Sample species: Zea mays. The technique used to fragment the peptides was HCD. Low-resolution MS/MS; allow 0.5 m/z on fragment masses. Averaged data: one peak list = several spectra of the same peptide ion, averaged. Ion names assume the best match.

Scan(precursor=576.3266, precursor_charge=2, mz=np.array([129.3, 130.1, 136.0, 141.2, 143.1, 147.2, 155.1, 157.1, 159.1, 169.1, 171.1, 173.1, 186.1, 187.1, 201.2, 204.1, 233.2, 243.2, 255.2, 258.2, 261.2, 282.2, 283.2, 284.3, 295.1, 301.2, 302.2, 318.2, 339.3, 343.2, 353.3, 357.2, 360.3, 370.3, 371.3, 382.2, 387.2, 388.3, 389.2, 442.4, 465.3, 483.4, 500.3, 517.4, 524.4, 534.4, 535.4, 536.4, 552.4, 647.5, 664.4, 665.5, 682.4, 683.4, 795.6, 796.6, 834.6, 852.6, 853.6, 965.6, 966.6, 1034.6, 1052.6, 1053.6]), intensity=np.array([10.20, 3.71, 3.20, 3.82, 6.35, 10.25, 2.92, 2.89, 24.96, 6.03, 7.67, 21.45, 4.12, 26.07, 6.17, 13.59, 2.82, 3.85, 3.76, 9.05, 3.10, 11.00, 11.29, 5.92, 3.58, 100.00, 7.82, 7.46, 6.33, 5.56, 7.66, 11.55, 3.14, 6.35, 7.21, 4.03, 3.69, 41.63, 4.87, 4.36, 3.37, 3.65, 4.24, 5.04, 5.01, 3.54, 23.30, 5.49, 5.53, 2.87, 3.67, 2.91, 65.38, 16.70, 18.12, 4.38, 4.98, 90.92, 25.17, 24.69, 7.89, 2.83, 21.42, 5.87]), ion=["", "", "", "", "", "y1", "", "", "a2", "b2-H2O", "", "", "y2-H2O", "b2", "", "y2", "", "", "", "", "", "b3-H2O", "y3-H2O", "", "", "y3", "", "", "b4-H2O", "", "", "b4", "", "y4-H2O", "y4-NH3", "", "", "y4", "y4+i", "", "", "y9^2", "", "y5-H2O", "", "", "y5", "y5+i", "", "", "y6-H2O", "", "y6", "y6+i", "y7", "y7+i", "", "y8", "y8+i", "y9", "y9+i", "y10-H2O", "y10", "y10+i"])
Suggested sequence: VSIGIFFSPGK (prob. 0.99)
Modified residues: none
Chemical formula: C56H86N12O14
Order not fixed by the main ion series: none